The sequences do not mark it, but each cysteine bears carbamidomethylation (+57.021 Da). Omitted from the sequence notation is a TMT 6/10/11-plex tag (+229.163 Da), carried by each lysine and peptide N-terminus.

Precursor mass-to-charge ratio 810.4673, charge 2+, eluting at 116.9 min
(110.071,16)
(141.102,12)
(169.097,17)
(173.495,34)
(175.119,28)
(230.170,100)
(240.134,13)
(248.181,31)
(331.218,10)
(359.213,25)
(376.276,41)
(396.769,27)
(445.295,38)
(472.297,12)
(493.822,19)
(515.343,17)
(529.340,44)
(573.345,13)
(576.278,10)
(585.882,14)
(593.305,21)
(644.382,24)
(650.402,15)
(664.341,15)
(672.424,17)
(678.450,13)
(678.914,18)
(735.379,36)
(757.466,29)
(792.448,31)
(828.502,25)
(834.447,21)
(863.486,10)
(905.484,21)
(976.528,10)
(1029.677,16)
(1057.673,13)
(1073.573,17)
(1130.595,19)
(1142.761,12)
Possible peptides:
#1 EITALAPSTMK (prob. 60%)
#2 ELTALAPSTMK (prob. 30%)
Leucine and isoleucine cannot be told apart here.
Fragment matches, assuming the first:
cleaved tag: 230.170
a1: 331.218
b1: 359.213
y1: 376.276
b2: 472.297
b3: 573.345
b4: 644.382
b5: 757.466
y5: 792.448
b6: 828.502
y6: 863.486

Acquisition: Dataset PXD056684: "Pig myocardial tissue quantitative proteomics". The sample originates from Sus scrofa domesticus. Experimental condition: strain: Large White; material: myocardial tissue. The sample was digested using trypsin. Fragmentation was carried out by HCD, with Orbitrap Fusion as the instrument.